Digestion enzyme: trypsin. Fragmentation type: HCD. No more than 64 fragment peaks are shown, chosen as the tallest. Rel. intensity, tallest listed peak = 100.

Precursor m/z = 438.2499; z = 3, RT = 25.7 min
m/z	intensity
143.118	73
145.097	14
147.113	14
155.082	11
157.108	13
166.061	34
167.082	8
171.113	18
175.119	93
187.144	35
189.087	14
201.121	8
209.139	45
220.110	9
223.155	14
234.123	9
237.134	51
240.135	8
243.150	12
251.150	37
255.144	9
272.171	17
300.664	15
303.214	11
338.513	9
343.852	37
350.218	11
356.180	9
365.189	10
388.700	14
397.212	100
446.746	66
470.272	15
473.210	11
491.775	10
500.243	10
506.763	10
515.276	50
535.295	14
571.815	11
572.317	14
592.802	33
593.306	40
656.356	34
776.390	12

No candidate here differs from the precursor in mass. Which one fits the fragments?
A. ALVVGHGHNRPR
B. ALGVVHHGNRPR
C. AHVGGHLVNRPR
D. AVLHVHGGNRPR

Answer: D, AVLHVHGGNRPR. Matches among the b and y ions: 3 for A, 2 for B, 3 for C and 8 for D.

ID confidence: 99%
Annotation: 175.119 y1, 272.171 y2, 656.356 y6, 397.212 y7++, 446.746 y8++, 515.276 y9++, 343.852 y9+++, 571.815 y10++, 171.113 b2, 157.108 y1-H2O, 255.144 y2-NH3, 776.390 y7-NH3, 388.700 y7-NH3++, 506.763 y9-NH3++, 143.118 a2, 209.139 internal HV-CO, 223.155 internal LH-CO, 237.134 internal HV, 251.150 internal LH, 350.218 internal VLH, 572.317 y10++ isotope